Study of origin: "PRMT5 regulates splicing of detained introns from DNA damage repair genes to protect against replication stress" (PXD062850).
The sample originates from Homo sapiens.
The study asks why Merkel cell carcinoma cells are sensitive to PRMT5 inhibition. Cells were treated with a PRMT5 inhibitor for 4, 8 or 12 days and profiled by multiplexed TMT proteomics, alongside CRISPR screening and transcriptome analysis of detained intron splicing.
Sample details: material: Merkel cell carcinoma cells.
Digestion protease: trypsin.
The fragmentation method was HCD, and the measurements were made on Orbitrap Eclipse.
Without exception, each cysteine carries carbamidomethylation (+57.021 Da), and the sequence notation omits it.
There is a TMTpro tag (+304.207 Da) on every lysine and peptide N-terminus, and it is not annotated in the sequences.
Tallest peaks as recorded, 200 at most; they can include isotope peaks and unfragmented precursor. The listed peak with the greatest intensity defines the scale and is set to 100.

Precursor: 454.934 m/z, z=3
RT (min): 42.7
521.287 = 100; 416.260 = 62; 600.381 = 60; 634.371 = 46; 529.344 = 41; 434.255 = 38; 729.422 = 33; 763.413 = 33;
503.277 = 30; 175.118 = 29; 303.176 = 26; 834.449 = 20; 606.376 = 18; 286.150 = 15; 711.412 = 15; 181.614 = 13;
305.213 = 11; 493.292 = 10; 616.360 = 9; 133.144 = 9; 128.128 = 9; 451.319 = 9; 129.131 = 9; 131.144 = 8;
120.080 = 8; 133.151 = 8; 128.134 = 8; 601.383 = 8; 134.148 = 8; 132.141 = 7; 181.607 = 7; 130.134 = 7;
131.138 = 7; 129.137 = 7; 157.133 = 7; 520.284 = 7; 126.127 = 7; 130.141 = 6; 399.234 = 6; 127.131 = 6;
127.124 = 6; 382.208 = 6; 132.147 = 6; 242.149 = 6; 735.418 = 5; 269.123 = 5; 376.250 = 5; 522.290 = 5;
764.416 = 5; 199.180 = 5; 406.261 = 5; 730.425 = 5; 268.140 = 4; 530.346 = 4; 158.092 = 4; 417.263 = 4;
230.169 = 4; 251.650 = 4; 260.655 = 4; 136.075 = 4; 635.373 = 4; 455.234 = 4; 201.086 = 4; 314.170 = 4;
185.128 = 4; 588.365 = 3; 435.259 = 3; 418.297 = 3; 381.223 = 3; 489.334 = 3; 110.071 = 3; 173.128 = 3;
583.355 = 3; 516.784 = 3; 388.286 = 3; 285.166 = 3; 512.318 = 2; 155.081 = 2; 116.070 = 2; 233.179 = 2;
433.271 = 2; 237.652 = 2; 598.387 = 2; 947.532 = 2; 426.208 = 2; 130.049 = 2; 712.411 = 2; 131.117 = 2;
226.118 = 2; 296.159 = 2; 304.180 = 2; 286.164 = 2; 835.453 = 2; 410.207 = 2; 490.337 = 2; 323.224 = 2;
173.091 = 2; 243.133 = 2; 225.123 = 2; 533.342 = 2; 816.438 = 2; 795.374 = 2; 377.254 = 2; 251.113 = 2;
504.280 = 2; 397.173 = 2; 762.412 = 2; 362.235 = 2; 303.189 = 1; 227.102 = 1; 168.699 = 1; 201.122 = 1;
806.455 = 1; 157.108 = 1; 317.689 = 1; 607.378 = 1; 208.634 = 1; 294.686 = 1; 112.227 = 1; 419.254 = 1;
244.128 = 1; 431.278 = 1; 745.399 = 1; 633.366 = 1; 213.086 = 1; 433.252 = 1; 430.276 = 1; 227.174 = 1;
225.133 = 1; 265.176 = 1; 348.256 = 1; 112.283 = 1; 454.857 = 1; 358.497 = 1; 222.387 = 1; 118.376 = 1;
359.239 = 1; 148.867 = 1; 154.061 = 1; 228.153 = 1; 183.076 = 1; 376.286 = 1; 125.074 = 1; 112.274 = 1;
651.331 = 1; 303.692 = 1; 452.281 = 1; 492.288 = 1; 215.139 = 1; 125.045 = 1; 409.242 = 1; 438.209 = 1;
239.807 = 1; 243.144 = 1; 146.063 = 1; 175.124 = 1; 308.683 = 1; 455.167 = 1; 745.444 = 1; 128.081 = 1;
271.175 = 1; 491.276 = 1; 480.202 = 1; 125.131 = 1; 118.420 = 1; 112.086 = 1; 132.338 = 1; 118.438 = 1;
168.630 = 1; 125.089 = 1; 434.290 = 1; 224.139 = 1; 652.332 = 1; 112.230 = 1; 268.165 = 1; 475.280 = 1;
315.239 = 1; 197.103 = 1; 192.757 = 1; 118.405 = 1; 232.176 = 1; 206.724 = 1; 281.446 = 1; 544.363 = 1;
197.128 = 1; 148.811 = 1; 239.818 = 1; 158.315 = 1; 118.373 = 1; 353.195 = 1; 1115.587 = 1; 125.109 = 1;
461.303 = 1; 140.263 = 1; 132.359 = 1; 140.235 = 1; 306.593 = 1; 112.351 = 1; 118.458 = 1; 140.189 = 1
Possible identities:
  ESLEALLQR	0.99
Modified residues: only the fixed ones
Formula: C53[13C]7H104N14[15N]2O19
Bonds covered: 8 of 8
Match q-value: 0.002
Source protein: Pre-mRNA-processing factor 6 (PRPF6, O94906)
Protein positions: 591-599
Protein's organism: Homo sapiens
Stretches of unproven order: none
Fragment matches:
- y1, 175.118
- y2, 303.176
- y3, 416.260
- y3++, 208.634
- y4, 529.344
- y4++, 265.176
- y5, 600.381
- y6, 729.422
- b1, 434.255
- b2, 521.287
- b3, 634.371
- b4, 763.413
- b5, 834.449
- b6, 947.532
- y1-H2O, 157.108
- y1-NH3, 158.092
- y2-H2O, 285.166
- y2-NH3, 286.150
- y3-NH3, 399.234
- y4-NH3, 512.318
- y5-NH3, 583.355
- y6-H2O, 711.412
- b2-H2O, 503.277
- b3-H2O, 616.360
- b4-H2O, 745.399
- b5-H2O, 816.438
- a1, 406.261
- a2, 493.292
- a3, 606.376
- a4, 735.418
- a5, 806.455
- internal AL-CO, 157.133
- internal EA-CO, 173.091
- internal SL-CO, 173.128
- internal EA-H2O, 183.076
- internal AL, 185.128
- internal LL-CO, 199.180
- internal EA, 201.086
- internal SL, 201.122
- internal LE-CO, 215.139
- internal LE-H2O, 225.123
- internal LL, 227.174
- internal LQ, 242.149
- internal LE, 243.133
- internal LEA-H2O, 296.159
- internal LEA, 314.170
- imm(R-NH3), 112.086
- cleaved tag, 305.213
- reporter ion, 126.127
- reporter ion, 127.124
- reporter ion, 127.131
- reporter ion, 128.128
- reporter ion, 128.134
- reporter ion, 129.131
- reporter ion, 129.137
- reporter ion, 130.134
- reporter ion, 130.141
- reporter ion, 131.138
- reporter ion, 131.144
- reporter ion, 132.141
- reporter ion, 132.147
- reporter ion, 133.144
- reporter ion, 133.151
- reporter ion, 134.148
- y2 isotope, 304.180
- y3 isotope, 417.263
- b1 isotope, 435.259
- b2-H2O isotope, 504.280
- b2 isotope, 522.290
- y4 isotope, 530.346
- y5 isotope, 601.383
- a3 isotope, 607.378
- b3 isotope, 635.373
- y6-H2O isotope, 712.411
- y6 isotope, 730.425
- b4 isotope, 764.416
- b5 isotope, 835.453